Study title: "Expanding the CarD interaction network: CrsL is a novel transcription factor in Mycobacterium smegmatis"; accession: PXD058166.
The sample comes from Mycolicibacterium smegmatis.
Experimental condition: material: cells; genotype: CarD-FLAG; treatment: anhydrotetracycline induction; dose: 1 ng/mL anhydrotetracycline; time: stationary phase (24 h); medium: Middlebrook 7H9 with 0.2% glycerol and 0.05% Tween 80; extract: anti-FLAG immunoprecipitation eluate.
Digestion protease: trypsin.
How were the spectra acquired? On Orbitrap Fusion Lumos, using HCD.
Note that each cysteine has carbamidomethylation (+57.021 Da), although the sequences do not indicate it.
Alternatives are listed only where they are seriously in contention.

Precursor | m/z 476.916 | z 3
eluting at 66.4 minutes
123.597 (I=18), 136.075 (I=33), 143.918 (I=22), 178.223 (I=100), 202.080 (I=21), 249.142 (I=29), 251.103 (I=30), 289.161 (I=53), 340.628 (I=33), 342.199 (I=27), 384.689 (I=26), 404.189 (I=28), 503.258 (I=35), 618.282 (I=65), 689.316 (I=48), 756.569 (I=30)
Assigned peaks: 289.161 (y2), 342.199 (int. DLL), 404.189 (y3), 503.258 (y4), 618.282 (y5), 689.316 (y6)
Proposed peptides:
1. ADLLDVIADVDNR (90%)
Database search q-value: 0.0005 | From protein: Chromosome partition protein Smc (smc, I7FBB2) | Residues: 1023-1035 | Species: Mycolicibacterium smegmatis